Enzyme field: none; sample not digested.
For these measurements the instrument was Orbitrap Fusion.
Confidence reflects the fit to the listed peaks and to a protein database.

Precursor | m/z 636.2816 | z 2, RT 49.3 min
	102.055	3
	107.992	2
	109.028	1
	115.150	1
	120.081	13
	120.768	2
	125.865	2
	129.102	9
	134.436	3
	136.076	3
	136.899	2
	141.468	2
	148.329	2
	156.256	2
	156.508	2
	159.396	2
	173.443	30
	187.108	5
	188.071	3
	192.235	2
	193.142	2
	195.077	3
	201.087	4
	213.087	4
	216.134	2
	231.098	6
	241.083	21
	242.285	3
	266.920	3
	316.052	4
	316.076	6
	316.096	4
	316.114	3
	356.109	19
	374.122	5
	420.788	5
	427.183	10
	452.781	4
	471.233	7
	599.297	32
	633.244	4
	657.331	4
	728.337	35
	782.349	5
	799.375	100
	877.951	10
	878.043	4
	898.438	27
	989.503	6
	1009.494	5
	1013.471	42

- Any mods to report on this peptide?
  None.

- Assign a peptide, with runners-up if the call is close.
  EEDVAENRYF
Posterior probability: 0.99

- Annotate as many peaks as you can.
  y4+ at 599.297 | y5+ at 728.337 | y6+ at 799.375 | y7+ at 898.438 | y8+ at 1013.471 | b3+ at 374.122 | y6-NH3+ at 782.349 | b2-H2O+ at 241.083 | b3-H2O+ at 356.109 | a1+ at 102.055 | a2+ at 231.098 | int(AE) at 201.087 | int(AENR) at 471.233 | imm F at 120.081 | imm Y at 136.076

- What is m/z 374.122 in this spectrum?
  The peak at m/z 374.122 is assigned to b3+, which represents the first 3 residues (EED), charge 1+.

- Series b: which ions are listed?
  b3.

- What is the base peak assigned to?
  The ion y6+ accounts for m/z 799.375: the last 6 residues (AENRYF), charge 1+.

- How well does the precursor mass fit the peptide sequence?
  Referenced to the computed m/z of 636.2806, the error is +1.6 ppm.